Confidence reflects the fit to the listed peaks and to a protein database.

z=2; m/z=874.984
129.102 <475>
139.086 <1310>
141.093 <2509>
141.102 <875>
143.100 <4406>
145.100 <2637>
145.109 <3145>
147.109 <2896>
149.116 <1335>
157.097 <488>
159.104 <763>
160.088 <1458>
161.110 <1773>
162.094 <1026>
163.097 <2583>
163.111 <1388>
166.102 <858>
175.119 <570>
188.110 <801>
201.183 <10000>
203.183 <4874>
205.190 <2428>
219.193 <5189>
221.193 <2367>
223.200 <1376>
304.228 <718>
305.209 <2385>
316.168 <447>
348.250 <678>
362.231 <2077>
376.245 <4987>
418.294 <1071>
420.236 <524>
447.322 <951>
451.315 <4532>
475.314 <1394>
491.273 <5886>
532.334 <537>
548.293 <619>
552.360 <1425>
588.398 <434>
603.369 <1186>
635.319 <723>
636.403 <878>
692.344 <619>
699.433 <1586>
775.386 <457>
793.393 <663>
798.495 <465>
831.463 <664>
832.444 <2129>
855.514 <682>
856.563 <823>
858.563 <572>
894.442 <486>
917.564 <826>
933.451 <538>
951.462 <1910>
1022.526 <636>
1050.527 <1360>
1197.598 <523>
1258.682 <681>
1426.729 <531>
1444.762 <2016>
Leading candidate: [+304.2054]-ADGSGTTGVFTK[+304.2054] [very high]
Theoretical neutral mass: 1747.9566 Da | Matched intensity: 30% | Bond coverage: 11 of 11 | From protein: Phosphate-binding protein (pstS, B0JWI0) | Position in protein: 185-196 | Taxon: Microcystis aeruginosa | Measured neutral mass: 1747.953 Da | Residues the ladder does not order: none
Fragment ions: 305.209 cleaved tag; 348.250 a1; 376.245 b1; 451.315 y1; 491.273 b2; 548.293 b3; 552.360 y2; 635.319 b4; 692.344 b5; 699.433 y3; 775.386 b6-H2O; 793.393 b6; 798.495 y4; 855.514 y5; 894.442 b7; 933.451 b8-H2O; 951.462 b8; 1022.526 a9; 1050.527 b9; 1197.598 b10; 1258.682 y10

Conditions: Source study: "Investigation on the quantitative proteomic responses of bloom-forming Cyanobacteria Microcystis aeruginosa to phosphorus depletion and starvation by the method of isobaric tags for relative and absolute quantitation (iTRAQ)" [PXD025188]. The sample under study is from Microcystis aeruginosa. Recorded for this sample: strain: FACHB-905; material: cells; medium: BG-11 with varied phosphorus; time: 7 days; mixed conditions: phosphorus 5.4 mg/L (2 replicates), 0.054 mg/L (3 replicates), 0 mg/L (3 replicates); fraction: SCX fraction 6. Digestion: trypsin. Setup: Q Exactive HF, HCD.